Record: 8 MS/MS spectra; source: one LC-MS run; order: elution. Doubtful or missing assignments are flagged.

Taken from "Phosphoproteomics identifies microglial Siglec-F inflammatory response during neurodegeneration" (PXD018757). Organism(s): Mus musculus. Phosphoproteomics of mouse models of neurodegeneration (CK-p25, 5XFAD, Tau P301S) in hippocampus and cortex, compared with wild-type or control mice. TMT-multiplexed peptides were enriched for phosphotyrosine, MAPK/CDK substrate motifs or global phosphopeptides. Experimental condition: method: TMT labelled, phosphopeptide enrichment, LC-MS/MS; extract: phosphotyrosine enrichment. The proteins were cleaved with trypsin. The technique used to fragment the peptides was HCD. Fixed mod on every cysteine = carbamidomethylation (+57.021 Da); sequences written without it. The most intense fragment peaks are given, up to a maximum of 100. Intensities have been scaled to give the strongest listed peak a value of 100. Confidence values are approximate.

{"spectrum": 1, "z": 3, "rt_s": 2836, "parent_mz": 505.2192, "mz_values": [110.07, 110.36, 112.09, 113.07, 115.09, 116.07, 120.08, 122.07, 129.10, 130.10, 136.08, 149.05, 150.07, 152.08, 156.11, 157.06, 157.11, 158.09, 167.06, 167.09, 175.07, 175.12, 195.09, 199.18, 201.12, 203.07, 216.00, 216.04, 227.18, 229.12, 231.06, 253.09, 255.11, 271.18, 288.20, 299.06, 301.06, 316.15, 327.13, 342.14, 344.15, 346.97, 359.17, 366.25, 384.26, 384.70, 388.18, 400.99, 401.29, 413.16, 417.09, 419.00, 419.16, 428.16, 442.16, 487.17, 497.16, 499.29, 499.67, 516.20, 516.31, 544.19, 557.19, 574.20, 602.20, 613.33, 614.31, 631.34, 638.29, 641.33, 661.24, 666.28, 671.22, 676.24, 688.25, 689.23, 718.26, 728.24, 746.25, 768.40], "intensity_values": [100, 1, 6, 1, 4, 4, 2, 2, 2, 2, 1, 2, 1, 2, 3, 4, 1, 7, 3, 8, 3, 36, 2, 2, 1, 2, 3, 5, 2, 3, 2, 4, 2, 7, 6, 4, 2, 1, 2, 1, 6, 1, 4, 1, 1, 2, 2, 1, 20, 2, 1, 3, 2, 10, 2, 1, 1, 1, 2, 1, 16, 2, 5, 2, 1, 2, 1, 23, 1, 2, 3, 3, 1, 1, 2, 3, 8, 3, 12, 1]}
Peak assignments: {"110.07": "immonium H", "175.12": "y1", "631.34": "y5", "401.29": "y3", "516.31": "y4", "746.25": "b6", "167.09": "int GH-CO", "718.26": "a6", "271.18": "y2-NH3", "158.09": "y1-NH3", "112.09": "immonium R-NH3", "344.15": "int DDL", "288.20": "y2", "557.19": "b9^2", "216.04": "immonium Y(ph)", "359.17": "b3", "253.09": "int HD", "661.24": "a5", "728.24": "b6-H2O", "175.07": "a2", "229.12": "int DL", "689.23": "b5", "199.18": "int LI-CO", "203.07": "b2", "544.19": "int RY[+79.9663]SG", "499.67": "b8^2", "195.09": "int GH", "574.20": "a4", "231.06": "int DD", "384.70": "y6^2", "227.18": "int LI", "613.33": "y5-H2O", "442.16": "b7^2", "614.31": "y5-NH3", "157.11": "y1-H2O", "499.29": "y4-NH3", "136.08": "immonium Y", "342.14": "b3-NH3", "201.12": "int DL-CO", "768.40": "y6", "602.20": "b4", "384.26": "y3-NH3", "671.22": "b5-H2O", "487.17": "int RY[+79.9663]S"}
Top hit: SDRY[+79.9663]SGHDDLIR (99%)
Residues the ladder does not order: S1-D2

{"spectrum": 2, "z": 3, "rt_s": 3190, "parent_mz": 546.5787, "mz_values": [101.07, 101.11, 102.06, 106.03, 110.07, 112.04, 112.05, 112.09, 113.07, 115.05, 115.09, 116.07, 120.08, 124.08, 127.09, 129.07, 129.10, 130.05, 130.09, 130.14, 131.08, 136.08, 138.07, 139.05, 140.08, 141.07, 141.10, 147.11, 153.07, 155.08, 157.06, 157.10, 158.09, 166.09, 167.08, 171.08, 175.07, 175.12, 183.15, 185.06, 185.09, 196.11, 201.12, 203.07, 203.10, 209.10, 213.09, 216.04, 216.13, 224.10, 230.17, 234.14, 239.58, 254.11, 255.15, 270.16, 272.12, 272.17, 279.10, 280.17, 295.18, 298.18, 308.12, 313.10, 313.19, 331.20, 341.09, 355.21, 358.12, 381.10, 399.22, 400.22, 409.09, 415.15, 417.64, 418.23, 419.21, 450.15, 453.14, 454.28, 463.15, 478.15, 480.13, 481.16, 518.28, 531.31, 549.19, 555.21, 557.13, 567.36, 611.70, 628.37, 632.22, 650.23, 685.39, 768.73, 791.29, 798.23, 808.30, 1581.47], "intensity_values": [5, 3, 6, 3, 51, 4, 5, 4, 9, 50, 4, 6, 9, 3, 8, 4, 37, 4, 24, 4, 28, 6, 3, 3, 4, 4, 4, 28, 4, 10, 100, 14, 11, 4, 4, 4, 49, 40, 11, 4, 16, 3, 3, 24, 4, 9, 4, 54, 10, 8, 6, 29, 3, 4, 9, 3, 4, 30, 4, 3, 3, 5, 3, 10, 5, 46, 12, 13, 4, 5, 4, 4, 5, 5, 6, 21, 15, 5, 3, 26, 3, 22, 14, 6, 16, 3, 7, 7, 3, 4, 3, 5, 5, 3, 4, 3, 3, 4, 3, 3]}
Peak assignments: {"216.04": "immonium Y(ph)", "110.07": "immonium H", "175.07": "a2", "331.20": "y3", "129.10": "y1-H2O", "234.14": "y2", "147.11": "y1", "130.09": "y1-NH3", "203.07": "b2", "478.15": "int PY[+79.9663]H", "418.23": "y4", "157.10": "y3-H2O^2", "216.13": "y2-H2O", "549.19": "int PY[+79.9663]HA", "136.08": "immonium Y", "313.19": "y3-H2O", "628.37": "y6", "298.18": "int PLS", "400.22": "y4-H2O", "685.39": "y7", "185.06": "b2-H2O", "272.12": "a3", "650.23": "int PY[+79.9663]HAT", "531.31": "y5", "280.17": "int PLS-H2O", "101.11": "immonium K"}
Top hit: SDPY[+79.9663]HATTGPLSPSK (50%) / SDPYHAT[+79.9663]TGPLSPSK (35%) / SDPYHATT[+79.9663]GPLSPSK (10%)

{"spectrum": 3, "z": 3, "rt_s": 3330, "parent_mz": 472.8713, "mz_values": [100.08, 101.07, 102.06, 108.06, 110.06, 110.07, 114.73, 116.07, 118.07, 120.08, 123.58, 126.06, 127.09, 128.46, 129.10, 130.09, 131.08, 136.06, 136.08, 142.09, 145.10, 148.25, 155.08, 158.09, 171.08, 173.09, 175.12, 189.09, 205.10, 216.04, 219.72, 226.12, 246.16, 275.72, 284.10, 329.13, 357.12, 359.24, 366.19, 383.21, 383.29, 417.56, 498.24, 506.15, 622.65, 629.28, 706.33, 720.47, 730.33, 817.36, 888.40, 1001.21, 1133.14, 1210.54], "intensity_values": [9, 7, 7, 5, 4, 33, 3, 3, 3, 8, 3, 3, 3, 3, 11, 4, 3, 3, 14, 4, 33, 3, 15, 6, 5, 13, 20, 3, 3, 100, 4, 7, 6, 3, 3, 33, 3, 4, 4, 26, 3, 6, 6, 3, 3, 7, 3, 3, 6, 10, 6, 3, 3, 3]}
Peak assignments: {"216.04": "a1", "110.07": "immonium H", "145.10": "int AT-CO", "329.13": "a2", "383.21": "y3", "175.12": "y1", "155.08": "int AT-H2O", "136.08": "immonium Y", "173.09": "int AT", "817.36": "y7", "629.28": "y5", "246.16": "y2", "730.33": "y6", "498.24": "y4", "158.09": "y1-NH3", "888.40": "y8", "171.08": "int ST-H2O", "366.19": "y3-NH3", "189.09": "int ST", "123.58": "y2^2", "357.12": "b2"}
Top hit: Y[+79.9663]LATASTMDHAR (85%) / YLAT[+79.9663]ASTMDHAR (10%)
Residues the ladder does not order: Y1-L2, A3-T4

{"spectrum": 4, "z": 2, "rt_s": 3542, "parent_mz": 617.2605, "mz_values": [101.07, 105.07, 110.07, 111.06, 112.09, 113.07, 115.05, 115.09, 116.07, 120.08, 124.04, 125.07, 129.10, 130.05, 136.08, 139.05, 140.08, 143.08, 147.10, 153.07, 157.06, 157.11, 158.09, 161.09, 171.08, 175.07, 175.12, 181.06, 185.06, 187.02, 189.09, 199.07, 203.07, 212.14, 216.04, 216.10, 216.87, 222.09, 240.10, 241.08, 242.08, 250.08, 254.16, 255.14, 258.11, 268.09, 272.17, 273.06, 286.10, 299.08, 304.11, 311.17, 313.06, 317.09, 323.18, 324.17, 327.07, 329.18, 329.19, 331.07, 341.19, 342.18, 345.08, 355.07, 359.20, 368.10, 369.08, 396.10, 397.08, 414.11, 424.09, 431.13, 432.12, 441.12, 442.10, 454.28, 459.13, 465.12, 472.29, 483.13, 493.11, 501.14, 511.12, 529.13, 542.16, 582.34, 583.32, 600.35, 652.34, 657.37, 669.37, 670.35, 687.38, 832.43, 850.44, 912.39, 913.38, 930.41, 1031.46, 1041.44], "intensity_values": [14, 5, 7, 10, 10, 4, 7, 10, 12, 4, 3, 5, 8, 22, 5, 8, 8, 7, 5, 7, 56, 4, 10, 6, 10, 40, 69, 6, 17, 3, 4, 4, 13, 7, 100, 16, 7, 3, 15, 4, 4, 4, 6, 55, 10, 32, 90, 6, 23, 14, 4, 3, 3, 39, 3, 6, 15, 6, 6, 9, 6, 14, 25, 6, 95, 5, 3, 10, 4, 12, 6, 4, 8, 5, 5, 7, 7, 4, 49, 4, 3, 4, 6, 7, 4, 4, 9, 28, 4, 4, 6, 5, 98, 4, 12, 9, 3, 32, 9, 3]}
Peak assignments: {"216.04": "immonium Y(ph)", "687.38": "y6", "359.20": "y3", "272.17": "y2", "175.12": "y1", "255.14": "y2-NH3", "472.29": "y4", "175.07": "a2", "317.09": "int TY[+79.9663]-CO", "930.41": "y7", "600.35": "y5", "345.08": "int TY[+79.9663]", "286.10": "b3-H2O", "185.06": "b2-H2O", "216.10": "int SQ", "327.07": "int TY[+79.9663]-H2O", "101.07": "immonium Q", "342.18": "y3-NH3", "203.07": "b2", "414.11": "int STY[+79.9663]-H2O", "112.09": "immonium R-NH3", "171.08": "int ST-H2O", "158.09": "y1-NH3", "1031.46": "y8", "583.32": "y5-NH3", "912.39": "y7-H2O", "331.07": "int Y[+79.9663]S", "432.12": "int STY[+79.9663]", "459.13": "int Y[+79.9663]SQ", "529.13": "b4-H2O", "454.28": "y4-H2O", "341.19": "y3-H2O", "254.16": "y2-H2O", "669.37": "y6-H2O", "161.09": "int ST-CO", "329.18": "int SQL", "136.08": "immonium Y", "441.12": "int Y[+79.9663]SQ-H2O", "670.35": "y6-NH3", "582.34": "y5-H2O", "157.11": "y1-H2O", "304.11": "b3", "189.09": "int ST", "311.17": "int SQL-H2O", "313.06": "int Y[+79.9663]S-H2O", "913.38": "y7-NH3"}
Top hit: DSTY[+79.9663]SQLSPR (95%)
Residues the ladder does not order: D1-S2

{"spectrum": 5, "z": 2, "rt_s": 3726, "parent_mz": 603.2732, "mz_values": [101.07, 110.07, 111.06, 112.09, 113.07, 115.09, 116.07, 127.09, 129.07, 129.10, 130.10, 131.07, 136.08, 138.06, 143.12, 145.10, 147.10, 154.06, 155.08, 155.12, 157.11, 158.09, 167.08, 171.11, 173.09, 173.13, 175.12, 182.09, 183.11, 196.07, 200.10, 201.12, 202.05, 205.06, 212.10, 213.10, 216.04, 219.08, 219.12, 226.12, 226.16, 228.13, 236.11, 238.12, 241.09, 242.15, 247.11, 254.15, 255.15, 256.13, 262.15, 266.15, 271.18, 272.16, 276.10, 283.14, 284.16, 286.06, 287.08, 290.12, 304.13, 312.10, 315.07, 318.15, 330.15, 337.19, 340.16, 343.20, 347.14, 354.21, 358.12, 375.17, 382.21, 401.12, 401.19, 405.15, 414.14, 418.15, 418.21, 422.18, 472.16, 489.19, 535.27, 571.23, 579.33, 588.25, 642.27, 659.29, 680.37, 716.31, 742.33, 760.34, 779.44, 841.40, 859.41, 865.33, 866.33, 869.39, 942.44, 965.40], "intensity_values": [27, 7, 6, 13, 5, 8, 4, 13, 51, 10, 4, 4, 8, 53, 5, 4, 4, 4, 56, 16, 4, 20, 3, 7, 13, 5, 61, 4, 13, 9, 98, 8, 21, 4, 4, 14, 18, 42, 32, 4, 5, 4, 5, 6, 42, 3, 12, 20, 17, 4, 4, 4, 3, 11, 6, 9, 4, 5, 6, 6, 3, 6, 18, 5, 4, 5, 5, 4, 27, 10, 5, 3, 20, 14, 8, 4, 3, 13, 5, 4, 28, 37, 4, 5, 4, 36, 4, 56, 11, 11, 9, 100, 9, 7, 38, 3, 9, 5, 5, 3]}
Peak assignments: {"760.34": "y6", "200.10": "b3", "175.12": "y1", "155.08": "int TA-H2O", "659.29": "y5", "129.07": "b2", "219.08": "int AM[+15.9949]", "859.41": "y7", "489.19": "y3", "588.25": "y4", "219.12": "int M[+15.9949]V-CO", "472.16": "y3-NH3", "347.14": "b4", "101.07": "a2", "254.15": "int VTA-H2O", "382.21": "b5-CH4SO", "158.09": "y1-NH3", "216.04": "immonium Y(ph)", "315.07": "int AY[+79.9663]", "401.12": "y2-NH3", "183.11": "int VT-H2O", "173.09": "int TA", "112.09": "immonium R-NH3", "418.15": "y2", "247.11": "int M[+15.9949]V", "272.16": "int VTA", "742.33": "y6-H2O", "283.14": "b4-CH4SO", "136.08": "immonium Y", "201.12": "int VT", "171.11": "int AV", "841.40": "y7-H2O", "287.08": "int AY[+79.9663]-CO", "111.06": "b2-H2O", "290.12": "int AAM[+15.9949]", "571.23": "y4-NH3", "143.12": "int AV-CO", "942.44": "y8-CH4SO", "318.15": "int AM[+15.9949]V", "173.13": "int VT-CO", "145.10": "int TA-CO", "157.11": "y1-H2O", "642.27": "y5-NH3", "182.09": "b3-H2O", "343.20": "int TAVA", "330.15": "y5^2", "242.15": "int AVA", "414.14": "int VAY[+79.9663]"}
Top hit: GAAM[+15.9949]VTAVAY[+79.9663]R (99%)
Residues the ladder does not order: G1-A2

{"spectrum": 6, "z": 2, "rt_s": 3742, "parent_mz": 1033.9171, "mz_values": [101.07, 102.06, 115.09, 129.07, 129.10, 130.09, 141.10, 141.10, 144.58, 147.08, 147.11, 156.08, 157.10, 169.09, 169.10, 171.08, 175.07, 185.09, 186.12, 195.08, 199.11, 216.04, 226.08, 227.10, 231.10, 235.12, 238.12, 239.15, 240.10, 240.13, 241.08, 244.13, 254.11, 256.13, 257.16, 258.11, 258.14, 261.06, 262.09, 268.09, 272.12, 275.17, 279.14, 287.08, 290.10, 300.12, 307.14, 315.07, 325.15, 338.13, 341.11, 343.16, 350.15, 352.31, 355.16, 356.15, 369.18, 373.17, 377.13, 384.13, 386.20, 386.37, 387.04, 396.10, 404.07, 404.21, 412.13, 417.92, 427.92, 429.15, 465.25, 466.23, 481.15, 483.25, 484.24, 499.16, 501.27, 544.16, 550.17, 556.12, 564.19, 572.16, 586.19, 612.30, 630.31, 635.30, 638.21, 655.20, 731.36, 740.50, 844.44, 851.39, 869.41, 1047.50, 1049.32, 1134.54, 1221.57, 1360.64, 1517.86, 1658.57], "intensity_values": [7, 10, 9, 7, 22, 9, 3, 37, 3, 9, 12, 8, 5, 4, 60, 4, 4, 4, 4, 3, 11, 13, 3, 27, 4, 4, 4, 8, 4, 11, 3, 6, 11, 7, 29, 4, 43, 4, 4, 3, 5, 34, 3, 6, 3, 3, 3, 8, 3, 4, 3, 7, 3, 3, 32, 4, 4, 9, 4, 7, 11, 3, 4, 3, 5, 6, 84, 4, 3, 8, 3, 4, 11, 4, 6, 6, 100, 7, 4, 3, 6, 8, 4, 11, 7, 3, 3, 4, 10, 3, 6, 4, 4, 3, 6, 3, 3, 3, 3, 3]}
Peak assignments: {"501.27": "y4", "412.13": "int PAY[+79.9663]", "258.14": "y2-NH3", "275.17": "y2", "355.16": "int PEQ", "257.16": "y2-H2O", "129.10": "y1-H2O", "216.04": "immonium Y(ph)", "147.11": "y1", "386.20": "y3-H2O", "254.11": "b3-H2O", "612.30": "y5-H2O", "102.06": "immonium E", "731.36": "y6", "147.08": "a2", "130.09": "y1-NH3", "572.16": "int PAY[+79.9663]C", "343.16": "b4", "256.13": "int SPA", "630.31": "y5", "101.07": "immonium Q", "499.16": "int SPAY[+79.9663]", "484.24": "y4-NH3", "844.44": "y7", "404.21": "y3", "244.13": "a3", "272.12": "b3", "377.13": "int SSSD", "338.13": "int EPE-H2O", "483.25": "y4-H2O", "356.15": "int EPE", "175.07": "b2", "238.12": "int SPA-H2O", "586.19": "b5", "325.15": "b4-H2O", "290.10": "int SSD"}
Top hit: SSPAY[+79.9663]CTSSSDITEPEQK (55%) / SSPAYCTS[+79.9663]SSDITEPEQK (15%) / SSPAYCTSS[+79.9663]SDITEPEQK (10%) / SSPAYCTSSS[+79.9663]DITEPEQK (10%)

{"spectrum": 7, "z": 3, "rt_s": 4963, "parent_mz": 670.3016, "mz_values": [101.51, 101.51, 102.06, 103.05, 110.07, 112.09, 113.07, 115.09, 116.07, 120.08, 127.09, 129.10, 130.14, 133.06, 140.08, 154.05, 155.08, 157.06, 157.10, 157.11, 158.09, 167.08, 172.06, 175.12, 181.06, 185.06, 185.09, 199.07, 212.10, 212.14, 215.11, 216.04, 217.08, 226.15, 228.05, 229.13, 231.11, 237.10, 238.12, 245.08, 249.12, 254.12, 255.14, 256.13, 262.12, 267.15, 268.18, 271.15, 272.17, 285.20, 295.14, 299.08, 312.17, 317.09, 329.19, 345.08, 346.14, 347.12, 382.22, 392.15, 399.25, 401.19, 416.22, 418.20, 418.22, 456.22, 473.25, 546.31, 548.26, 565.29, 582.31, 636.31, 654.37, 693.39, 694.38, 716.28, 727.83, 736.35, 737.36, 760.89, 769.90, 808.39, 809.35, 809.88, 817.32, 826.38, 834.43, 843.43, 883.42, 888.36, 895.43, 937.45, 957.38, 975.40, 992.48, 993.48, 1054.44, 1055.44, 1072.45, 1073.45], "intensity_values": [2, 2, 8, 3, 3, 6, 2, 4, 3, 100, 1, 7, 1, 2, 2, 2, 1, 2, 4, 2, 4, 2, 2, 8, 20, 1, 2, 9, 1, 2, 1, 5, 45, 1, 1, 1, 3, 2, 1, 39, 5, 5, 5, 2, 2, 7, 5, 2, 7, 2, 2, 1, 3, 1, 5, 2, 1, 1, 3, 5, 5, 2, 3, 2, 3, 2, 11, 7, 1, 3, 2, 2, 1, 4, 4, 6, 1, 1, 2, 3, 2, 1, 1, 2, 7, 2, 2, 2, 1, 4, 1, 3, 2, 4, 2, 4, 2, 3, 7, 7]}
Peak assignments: {"120.08": "immonium F", "217.08": "a2", "245.08": "b2", "473.25": "y5", "175.12": "y1", "102.06": "immonium E", "546.31": "int FNRK", "817.32": "y7", "1073.45": "y10 isotope", "267.15": "int FF-CO", "272.17": "y2", "1072.45": "y10", "716.28": "y6", "112.09": "immonium R-NH3", "255.14": "y2-NH3", "216.04": "immonium Y(ph)", "399.25": "int NRK", "329.19": "y3", "392.15": "b3", "975.40": "y9", "888.36": "y8", "157.10": "int PS-CO", "158.09": "y1-NH3", "418.22": "int FNR", "937.45": "b7", "416.22": "y4", "312.17": "y3-NH3", "1055.44": "y10-H2O isotope", "565.29": "int FFNR", "271.15": "int NR", "1054.44": "y10-H2O", "957.38": "y9-H2O", "157.11": "y1-H2O", "262.12": "int FN", "185.09": "int PS", "256.13": "int PSA", "295.14": "int FF", "456.22": "y5-NH3", "167.08": "int PS-H2O", "345.08": "int TY[+79.9663]", "285.20": "int RK", "155.08": "int GP", "317.09": "int TY[+79.9663]-CO", "127.09": "int GP-CO", "238.12": "int PSA-H2O", "809.35": "b6", "226.15": "int KP"}
Top hit: DEFFNRKPSATY[+79.9663]GSGPR (99%)
Residues the ladder does not order: D1-E2, F4-R6

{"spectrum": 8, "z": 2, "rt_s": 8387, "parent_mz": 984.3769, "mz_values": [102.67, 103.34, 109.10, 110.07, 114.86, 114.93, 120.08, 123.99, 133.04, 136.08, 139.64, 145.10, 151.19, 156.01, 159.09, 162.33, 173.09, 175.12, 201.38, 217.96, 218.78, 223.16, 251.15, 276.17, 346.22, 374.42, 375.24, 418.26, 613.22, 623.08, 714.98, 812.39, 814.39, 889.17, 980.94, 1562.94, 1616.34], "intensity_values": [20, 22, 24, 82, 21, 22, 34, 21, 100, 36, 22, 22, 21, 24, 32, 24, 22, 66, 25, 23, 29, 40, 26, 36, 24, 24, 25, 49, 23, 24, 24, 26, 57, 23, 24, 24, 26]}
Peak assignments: {"133.04": "immonium C(cam)", "175.12": "y1", "814.39": "y6", "276.17": "y2", "136.08": "immonium Y", "120.08": "immonium F", "375.24": "y3", "145.10": "a2", "173.09": "b2"}
Top hit: TACTNFM[+15.9949]MT[+79.9663]PY[+79.9663]VVTR (85%)
Residues the ladder does not order: T1-A2, C3-T9, P10-V12